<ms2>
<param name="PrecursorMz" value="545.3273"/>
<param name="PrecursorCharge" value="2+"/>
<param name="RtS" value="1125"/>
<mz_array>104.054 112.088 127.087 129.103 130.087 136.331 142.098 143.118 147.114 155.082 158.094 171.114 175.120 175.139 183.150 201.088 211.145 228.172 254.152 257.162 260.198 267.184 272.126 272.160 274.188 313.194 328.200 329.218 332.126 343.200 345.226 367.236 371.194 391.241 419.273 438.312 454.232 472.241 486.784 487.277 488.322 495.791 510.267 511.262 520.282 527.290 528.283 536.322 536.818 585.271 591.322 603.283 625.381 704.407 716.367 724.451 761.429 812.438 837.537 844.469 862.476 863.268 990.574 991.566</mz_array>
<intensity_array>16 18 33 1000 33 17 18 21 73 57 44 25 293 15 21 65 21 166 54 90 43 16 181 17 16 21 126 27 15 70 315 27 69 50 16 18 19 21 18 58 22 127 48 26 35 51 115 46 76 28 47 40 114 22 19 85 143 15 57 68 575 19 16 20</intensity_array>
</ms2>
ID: VKTGLAEMLK (confidence 0.99)
Modifications: none
Precursor mass error: +12.5 ppm
Share of listed intensity explained: 55%
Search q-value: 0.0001
Protein match: Pyridoxal 5'-phosphate synthase subunit PdxS (pdxS, A0A8S0XAI0)
Species: Acididesulfobacillus acetoxydans
Neutral mass: 1088.640 Da
Annotated peaks:
147.114 y1 +K
260.198 y2 +L
391.241 y3 +M
520.282 y4 +E
591.322 y5 +A
704.407 y6 +L
761.429 y7 +G
862.476 y8 +T
990.574 y9 +K
495.791 y9^2
228.172 b2 +VK
329.218 b3 +T
129.103 y1-H2O
130.087 y1-NH3
844.469 y8-H2O
486.784 y9-H2O^2
487.277 y9-NH3^2
211.145 b2-NH3
812.438 b8-H2O
536.322 p-H2O^2
272.160 internal TGL
343.200 internal TGLA
371.194 internal GLAE
104.054 immonium M
Likely also present: GPVLVHVLTR/2 at m/z 545.85, with b2 155.082, y1 175.120, b3 254.152, b4 367.236, y4 488.322, y5 625.381, y6 724.451, y7 837.537

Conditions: The material is from Acididesulfobacillus acetoxydans. The sample: strain: DSM 29876; material: cells; medium: anoxic basal medium with glycerol and yeast extract; time: mid-exponential phase; treatment: sulfate as electron acceptor (20 mM sulfate). Digestion protease: trypsin. MS2 spectra: HCD, acquired on Orbitrap Exploris 480.